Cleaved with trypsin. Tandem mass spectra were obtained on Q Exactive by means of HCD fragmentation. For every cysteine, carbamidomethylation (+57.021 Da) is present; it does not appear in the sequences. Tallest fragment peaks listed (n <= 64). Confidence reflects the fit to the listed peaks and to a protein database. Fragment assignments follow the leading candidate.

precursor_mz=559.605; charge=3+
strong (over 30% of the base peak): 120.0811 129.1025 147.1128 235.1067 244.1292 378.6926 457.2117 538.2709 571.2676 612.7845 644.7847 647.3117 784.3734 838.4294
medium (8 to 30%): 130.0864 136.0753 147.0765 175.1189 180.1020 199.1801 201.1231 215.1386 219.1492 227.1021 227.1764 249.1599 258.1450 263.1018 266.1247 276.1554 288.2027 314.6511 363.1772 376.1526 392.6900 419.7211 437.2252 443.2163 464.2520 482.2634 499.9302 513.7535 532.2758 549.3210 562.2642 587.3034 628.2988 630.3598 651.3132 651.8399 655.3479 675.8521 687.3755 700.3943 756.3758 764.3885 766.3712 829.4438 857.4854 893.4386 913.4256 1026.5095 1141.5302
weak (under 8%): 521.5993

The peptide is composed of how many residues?
It has 13 residues.

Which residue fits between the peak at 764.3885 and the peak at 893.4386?
They sit 129.0501 apart, and that matches glutamate (E) (residue mass 129.0426).

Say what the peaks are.
y1 at 147.1128, y2 at 276.1554, y6 at 764.3885, y7 at 893.4386, b2 at 263.1018, b5 at 647.3117, b6 at 784.3734, b6^2 at 392.6900, b7 at 913.4256, b7^2 at 457.2117, b8 at 1026.5095, b8^2 at 513.7535, b9 at 1141.5302, b9^2 at 571.2676, b10^2 at 644.7847, y1-H2O at 129.1025, y1-NH3 at 130.0864, y2-H2O at 258.1450, y5-CH4SO at 587.3034, b6-H2O at 766.3712, b9-H2O^2 at 562.2642, a2 at 235.1067, a6 at 756.3758, prec-CH4SO^3 at 538.2709, internal-IDM(+15.99) at 376.1526, Imm-F at 120.0811

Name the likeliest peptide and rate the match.
DFIRDHEIDM(+15.99)IEK (prob. 99%)

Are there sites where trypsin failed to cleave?
Yes; the enzyme missed 1, after R4.

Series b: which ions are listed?
b2, b5, b6, b7, b8, b9 and b10.

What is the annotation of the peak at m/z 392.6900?
At m/z 392.6900 the ion is b6^2, which denotes the first 6 residues (DFIRDH), charge 2+.